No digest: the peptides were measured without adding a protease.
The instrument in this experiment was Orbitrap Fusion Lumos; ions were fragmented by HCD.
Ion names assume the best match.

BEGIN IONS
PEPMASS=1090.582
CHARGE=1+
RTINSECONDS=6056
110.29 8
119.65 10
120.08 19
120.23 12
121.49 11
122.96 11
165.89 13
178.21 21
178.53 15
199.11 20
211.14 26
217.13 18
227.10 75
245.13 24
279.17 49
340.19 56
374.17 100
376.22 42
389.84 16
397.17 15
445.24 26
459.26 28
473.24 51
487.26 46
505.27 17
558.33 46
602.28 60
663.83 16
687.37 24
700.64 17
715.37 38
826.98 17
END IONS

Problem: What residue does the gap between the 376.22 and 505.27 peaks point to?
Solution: With a residue mass of 129.04, glutamate (E) matches the gap of 129.05.

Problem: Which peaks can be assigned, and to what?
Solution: 279.17 y2 | 376.22 y3 | 505.27 y4 | 211.14 b2 | 340.19 b3 | 487.26 b4 | 715.37 b6 | 459.26 a4 | 687.37 a6 | 374.17 internal PEF | 473.24 internal PEFV | 602.28 internal PEFVE | 120.08 Imm-F

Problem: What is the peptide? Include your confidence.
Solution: LPEFVEPFL [99%]

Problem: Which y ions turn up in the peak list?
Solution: y2, y3 and y4.

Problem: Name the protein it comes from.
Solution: Pre-mRNA-processing-splicing factor 8 (PRPF8, Q6P2Q9), residues 380 to 388.